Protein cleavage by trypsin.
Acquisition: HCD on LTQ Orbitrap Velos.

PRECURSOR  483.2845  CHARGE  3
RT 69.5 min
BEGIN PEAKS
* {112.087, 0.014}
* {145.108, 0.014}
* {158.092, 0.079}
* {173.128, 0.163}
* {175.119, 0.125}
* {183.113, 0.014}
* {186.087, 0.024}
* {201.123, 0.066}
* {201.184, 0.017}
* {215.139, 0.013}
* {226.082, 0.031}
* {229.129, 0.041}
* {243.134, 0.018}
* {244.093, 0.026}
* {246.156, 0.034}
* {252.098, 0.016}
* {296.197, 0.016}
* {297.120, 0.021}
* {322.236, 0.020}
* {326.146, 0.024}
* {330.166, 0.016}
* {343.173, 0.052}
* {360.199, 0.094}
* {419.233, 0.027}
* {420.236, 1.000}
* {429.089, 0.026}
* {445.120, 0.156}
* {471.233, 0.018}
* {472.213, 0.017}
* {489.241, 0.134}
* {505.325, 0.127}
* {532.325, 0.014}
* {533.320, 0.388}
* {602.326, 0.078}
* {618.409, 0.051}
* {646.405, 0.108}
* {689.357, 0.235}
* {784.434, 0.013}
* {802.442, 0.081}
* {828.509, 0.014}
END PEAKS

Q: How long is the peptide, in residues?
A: Residues: 10.

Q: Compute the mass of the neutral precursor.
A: In daltons, 1446.832, from (m/z − 1.00728) × 3.

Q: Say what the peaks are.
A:
175.12,y1 +R
246.16,y2 +A
360.20,y3 +N
489.24,y4 +E
602.33,y5 +I
689.36,y6 +S
802.44,y7 +I
420.24,b1 +[+304.2054]-D
533.32,b2 +L
646.41,b3 +I
158.09,y1-NH3
229.13,y2-NH3
343.17,y3-NH3
471.23,y4-H2O
472.21,y4-NH3
784.43,y7-H2O
828.51,b5-H2O
505.33,a2
618.41,a3
173.13,internal IS-CO
183.11,internal IS-H2O
186.09,internal NA
201.12,internal IS
215.14,internal IE-CO
226.08,internal EN-H2O
243.13,internal IE
244.09,internal EN
330.17,internal SIE
112.09,imm(R-NH3)

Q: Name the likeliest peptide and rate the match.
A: [+304.2054]-DLIISIENAR
Certainty: 99%
Not ruled out: n/a